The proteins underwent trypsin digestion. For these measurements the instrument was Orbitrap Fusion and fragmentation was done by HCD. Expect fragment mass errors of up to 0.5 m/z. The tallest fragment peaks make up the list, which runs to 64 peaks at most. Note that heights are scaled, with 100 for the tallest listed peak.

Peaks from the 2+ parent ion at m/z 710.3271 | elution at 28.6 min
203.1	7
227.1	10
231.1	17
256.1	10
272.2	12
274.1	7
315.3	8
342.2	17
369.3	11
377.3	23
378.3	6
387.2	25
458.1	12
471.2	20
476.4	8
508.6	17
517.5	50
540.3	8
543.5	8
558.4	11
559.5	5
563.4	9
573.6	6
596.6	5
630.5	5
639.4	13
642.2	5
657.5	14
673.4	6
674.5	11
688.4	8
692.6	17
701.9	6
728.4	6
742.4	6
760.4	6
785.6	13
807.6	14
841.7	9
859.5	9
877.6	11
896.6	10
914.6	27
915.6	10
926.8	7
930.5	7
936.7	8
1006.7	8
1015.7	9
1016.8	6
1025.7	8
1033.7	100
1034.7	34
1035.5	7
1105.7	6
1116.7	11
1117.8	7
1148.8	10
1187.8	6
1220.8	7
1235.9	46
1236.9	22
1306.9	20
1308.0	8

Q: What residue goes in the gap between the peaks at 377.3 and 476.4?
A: The gap is 99.1, which matches valine (V), residue mass 99.1.

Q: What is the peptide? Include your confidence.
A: IASDPEDESVKET
Probability: 0.99

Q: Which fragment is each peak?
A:
1033.7	y9
517.5	y9^2
1235.9	y11
1034.7	y9 iso1
387.2	b4
377.3	y3
1236.9	y11 iso1
1306.9	y12
508.6	y9-H2O^2
692.6	y6
807.6	y7
272.2	b3
369.3	b4-H2O
674.5	y6-H2O
1148.8	y10
563.4	y5
1015.7	y9-H2O or a10
936.7	y8
476.4	y4
1025.7	b10-H2O
1308.0	y12 iso1
378.3	y3 iso1
728.4	b7

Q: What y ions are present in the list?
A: y3, y4, y5, y6, y7, y8, y9, y10, y11 and y12.

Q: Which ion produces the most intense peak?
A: The signal at m/z 1033.7 corresponds to y9, namely the last 9 residues (PEDESVKET), charge 1+.

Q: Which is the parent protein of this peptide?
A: Endoplasmin homolog (HSP90-7, Q9STX5), residues 724 to 736; the same sequence is also encoded elsewhere (other genes: 3).

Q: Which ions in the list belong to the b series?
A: b3, b4 and b7.